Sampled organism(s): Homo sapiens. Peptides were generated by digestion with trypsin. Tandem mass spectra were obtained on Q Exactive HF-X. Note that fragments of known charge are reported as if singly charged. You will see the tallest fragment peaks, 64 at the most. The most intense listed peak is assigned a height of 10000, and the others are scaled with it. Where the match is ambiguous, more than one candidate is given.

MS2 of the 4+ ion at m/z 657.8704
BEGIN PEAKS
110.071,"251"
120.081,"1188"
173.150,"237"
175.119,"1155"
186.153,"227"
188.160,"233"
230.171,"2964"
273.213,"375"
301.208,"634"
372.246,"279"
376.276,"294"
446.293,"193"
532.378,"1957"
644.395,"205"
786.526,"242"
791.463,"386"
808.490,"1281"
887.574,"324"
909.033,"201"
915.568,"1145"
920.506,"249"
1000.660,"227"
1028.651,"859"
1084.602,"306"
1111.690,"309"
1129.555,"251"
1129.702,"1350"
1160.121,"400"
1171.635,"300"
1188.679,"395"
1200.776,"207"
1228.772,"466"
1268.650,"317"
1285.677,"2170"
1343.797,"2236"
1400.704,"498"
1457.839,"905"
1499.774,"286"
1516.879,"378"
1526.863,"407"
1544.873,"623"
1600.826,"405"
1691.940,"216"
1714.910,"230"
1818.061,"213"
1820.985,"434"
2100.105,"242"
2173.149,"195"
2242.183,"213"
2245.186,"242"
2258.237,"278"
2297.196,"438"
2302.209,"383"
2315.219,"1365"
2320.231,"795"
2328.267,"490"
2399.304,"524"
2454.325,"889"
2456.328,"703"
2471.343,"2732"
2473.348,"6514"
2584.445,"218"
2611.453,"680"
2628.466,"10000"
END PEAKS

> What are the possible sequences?
1. [+229.1629]-AAGK[+229.1629]ELTVDNSFEFEK[+229.1629]R - 0.99

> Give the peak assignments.
120.081 imm. F | 175.119 y1 | 230.171 tag ion | 273.213 a1 | 301.208 b1 | 372.246 b2 | 532.378 y2 | 644.395 y3-NH3 | 786.526 b4 | 791.463 y4-NH3 | 808.490 y4 | 887.574 a5 | 915.568 b5 | 920.506 y5-NH3 | 1000.660 a6 | 1028.651 b6 | 1084.602 y6 | 1111.690 b7-H2O | 1129.702 b7 | 1171.635 y7 | 1200.776 a8 | 1228.772 b8 | 1268.650 y8-NH3 | 1285.677 y8 | 1343.797 b9 | 1400.704 y9 | 1457.839 b10 | 1499.774 y10 | 1516.879 a11 | 1526.863 b11-H2O | 1544.873 b11 | 1600.826 y11 | 1691.940 b12 | 1820.985 b13 | 2328.267 y16 | 2628.466 precursor

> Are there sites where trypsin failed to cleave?
Missed cleavage count: 2; located after K4 and K16.

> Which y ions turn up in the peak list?
y1, y2, y4, y6, y7, y8, y9, y10, y11 and y16.

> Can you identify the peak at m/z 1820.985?
m/z 1820.985, ion b13, the first 13 residues (AAGKELTVDNSFE), charge 1+.

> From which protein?
Probable ribosome biogenesis protein RLP24 (RSL24D1, Q9UHA3), residues 58 to 74.